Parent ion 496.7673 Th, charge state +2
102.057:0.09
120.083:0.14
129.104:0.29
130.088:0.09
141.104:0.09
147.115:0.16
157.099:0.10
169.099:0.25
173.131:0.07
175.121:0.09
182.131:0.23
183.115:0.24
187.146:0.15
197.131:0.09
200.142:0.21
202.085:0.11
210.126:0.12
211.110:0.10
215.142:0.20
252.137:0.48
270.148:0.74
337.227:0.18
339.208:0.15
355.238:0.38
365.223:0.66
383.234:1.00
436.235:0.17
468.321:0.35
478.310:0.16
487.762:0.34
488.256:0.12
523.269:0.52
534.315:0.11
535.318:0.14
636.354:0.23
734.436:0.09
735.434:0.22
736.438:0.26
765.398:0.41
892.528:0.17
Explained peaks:
175.121 y1
436.235 y4
523.269 y5
636.354 y6
765.398 y7
210.126 b2-18
211.110 b2-17
200.142 a2
487.762 parent-18(2+)
488.256 parent-17(2+)
102.057 imm E
120.083 imm F
Proposed sequence: QVEISGFGR - 99%
Modified residues: none | Calculated mass: 991.5087 Da | Bond coverage: 5 of 8 | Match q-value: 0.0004 | Observed mass: 991.520 Da | Order not shown by the fragments: Q1-V2, G6-G8

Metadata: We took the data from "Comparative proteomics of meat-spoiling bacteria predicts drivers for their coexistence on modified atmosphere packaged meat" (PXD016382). Conditions of this sample: material: bacterial cells; medium: meat simulation medium; time: exponential growth phase. The enzyme used for digestion was trypsin. Fragmentation: HCD; instrument: Q Exactive HF-X.